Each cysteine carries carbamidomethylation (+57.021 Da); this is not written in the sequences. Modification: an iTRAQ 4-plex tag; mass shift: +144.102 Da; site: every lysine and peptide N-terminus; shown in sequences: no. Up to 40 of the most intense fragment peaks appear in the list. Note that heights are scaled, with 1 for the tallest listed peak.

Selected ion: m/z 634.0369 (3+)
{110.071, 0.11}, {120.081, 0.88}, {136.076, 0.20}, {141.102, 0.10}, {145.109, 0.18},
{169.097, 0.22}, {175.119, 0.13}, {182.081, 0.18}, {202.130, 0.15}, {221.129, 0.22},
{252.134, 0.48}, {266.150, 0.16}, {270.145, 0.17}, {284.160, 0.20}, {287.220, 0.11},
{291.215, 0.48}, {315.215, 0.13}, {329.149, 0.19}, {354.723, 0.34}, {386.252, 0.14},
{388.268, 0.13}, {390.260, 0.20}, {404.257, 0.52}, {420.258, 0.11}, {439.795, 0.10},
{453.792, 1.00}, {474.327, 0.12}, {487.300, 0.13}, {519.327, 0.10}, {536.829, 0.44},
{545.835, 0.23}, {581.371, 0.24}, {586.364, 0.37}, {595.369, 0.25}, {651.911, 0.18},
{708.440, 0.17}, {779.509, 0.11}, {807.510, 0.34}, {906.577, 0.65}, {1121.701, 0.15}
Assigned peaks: y1 +Y at 182.081, y2 +F at 329.149, b1 +G at 202.130, b2 +K at 474.327, b4 +PH at 708.440, b4 2+ at 354.723, b5 +V at 807.510, b5 2+ at 404.257, b6 +V at 906.577, b6 2+ at 453.792, b8 2+ +PS at 545.835, b9 2+ +V at 595.369, b10 2+ +L at 651.911, b8-H2O 2+ at 536.829, b9-H2O 2+ at 586.364, a5 at 779.509, int PA-CO at 141.102, int PA at 169.097, int PAT-H2O at 252.134, int VPS-H2O at 266.150, int PAT at 270.145, int VPS at 284.160, imm H at 110.071, imm F at 120.081, imm Y at 136.076, whole tag at 145.109
Peptide: GKPHVVPSVLPATFY (99%)
Monoisotopic mass: 1899.0862 Da
Explained intensity: 77%
Bond coverage: 10 of 14
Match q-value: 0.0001
Protein: Alpha-N-acetylgalactosaminide alpha-2,6-sialyltransferase 2 (St6galnac2, C0J8I2)
Location: 234-248
Organism: Mus musculus
Measured neutral mass: 1899.089 Da
Cleavage: one end was not made by the enzyme
Order not shown by the fragments: P3-H4, P7-S8, P11-T13

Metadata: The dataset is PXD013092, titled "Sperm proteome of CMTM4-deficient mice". Material from Mus musculus was analysed. Experimental condition: material: sperm; itraq mix: Cmtm4 knockout and wild type. Protein digestion was performed with trypsin. The spectra were recorded on Q Exactive.